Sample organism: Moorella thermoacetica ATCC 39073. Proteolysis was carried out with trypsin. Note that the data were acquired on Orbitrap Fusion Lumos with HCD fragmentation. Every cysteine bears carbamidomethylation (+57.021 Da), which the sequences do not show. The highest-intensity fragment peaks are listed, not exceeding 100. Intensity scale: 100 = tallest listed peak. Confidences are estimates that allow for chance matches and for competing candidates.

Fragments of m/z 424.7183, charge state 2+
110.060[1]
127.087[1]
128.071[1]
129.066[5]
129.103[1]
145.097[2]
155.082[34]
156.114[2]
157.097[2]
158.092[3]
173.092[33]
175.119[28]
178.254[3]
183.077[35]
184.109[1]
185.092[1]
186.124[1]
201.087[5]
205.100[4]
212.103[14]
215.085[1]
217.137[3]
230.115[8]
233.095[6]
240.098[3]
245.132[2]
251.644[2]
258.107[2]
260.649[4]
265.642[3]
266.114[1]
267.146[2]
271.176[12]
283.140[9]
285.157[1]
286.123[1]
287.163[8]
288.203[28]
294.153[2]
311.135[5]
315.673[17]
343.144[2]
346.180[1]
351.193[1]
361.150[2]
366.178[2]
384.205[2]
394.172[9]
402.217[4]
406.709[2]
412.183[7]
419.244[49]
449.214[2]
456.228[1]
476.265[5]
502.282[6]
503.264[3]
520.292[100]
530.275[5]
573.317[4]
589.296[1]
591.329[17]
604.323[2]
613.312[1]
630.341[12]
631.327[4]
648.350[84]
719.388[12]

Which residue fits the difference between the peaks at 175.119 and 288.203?
The observed gap, 113.084, agrees with the residue mass of leucine or isoleucine (L/I), 113.084.

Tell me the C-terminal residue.
Arginine, i.e. R.

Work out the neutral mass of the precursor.
Take the m/z, subtract 1.00728, multiply what remains by 2, and you get 847.422 Da.

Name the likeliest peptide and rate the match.
1) EAGATMLR 99%

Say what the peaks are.
175.119 [y1 +R]; 288.203 [y2 +L]; 419.244 [y3 +M]; 520.292 [y4 +T]; 260.649 [y4 2+]; 591.329 [y5 +A]; 648.350 [y6 +G]; 719.388 [y7 +A]; 201.087 [b2 +EA]; 258.107 [b3 +G]; 158.092 [y1-NH3]; 271.176 [y2-NH3]; 402.217 [y3-NH3]; 502.282 [y4-H2O]; 503.264 [y4-NH3]; 251.644 [y4-H2O 2+]; 573.317 [y5-H2O]; 287.163 [y5-H2O 2+]; 630.341 [y6-H2O]; 631.327 [y6-NH3]; 315.673 [y6-H2O 2+]; 351.193 [y7-H2O 2+]; 183.077 [b2-H2O]; 240.098 [b3-H2O]; 311.135 [b4-H2O]; 412.183 [b5-H2O]; 173.092 [a2]; 230.115 [a3]; 129.066 [internal-AG]; 205.100 [internal-TM-CO]; 215.085 [internal-TM-H2O]; 217.137 [internal-ML-CO]; 233.095 [internal-TM]; 245.132 [internal-ML]; 346.180 [internal-TML]

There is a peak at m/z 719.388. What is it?
m/z 719.388 is y7: the last 7 residues (AGATMLR), charge 1+.